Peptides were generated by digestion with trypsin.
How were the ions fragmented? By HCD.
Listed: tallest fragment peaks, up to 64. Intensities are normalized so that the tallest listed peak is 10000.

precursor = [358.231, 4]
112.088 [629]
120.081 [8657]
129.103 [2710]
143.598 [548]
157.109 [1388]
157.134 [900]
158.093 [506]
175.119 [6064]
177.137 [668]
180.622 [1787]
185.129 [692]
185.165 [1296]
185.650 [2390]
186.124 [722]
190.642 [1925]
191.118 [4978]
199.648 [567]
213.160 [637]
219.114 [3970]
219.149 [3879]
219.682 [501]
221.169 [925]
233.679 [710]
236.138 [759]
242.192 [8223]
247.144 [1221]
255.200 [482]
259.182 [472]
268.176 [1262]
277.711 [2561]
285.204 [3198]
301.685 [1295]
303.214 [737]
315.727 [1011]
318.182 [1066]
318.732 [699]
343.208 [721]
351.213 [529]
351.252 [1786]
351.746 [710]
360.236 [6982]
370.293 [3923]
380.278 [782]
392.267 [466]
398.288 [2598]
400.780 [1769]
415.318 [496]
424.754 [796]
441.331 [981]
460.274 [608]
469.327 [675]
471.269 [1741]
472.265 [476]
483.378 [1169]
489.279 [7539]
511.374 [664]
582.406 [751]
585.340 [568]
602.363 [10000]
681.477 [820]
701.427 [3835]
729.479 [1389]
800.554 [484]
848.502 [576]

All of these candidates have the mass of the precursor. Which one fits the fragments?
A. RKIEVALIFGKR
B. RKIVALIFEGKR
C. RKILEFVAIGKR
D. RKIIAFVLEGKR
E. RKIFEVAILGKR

Pick D, RKIIAFVLEGKR.

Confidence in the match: 99%
Annotated peaks: 175.119: y1 | 303.214: y2 | 360.236: y3 | 180.622: y3^2+ | 489.279: y4 | 602.363: y5 | 301.685: y5^2+ | 701.427: y6 | 848.502: y7 | 424.754: y7^2+ | 460.274: y8^2+ | 285.204: b2 | 398.288: b3 | 199.648: b3^2+ | 511.374: b4 | 582.406: b5 | 729.479: b6 | 157.109: y1-18 | 158.093: y1-17 | 143.598: y2-17^2+ | 343.208: y3-17 | 471.269: y4-18 | 236.138: y4-18^2+ | 585.340: y5-17 | 268.176: b2-17 | 380.278: b3-18 | 190.642: b3-18^2+ | 370.293: a3 | 483.378: a4 | 157.134: int IA-28 | 185.129: int IA | 185.165: int VL-28 | 186.124: int GK | 191.118: int AF-28 | 213.160: int VL | 219.114: int AF | 219.149: int FV-28 | 247.144: int FV | 318.182: int AFV | 112.088: immonium R-17 | 120.081: immonium F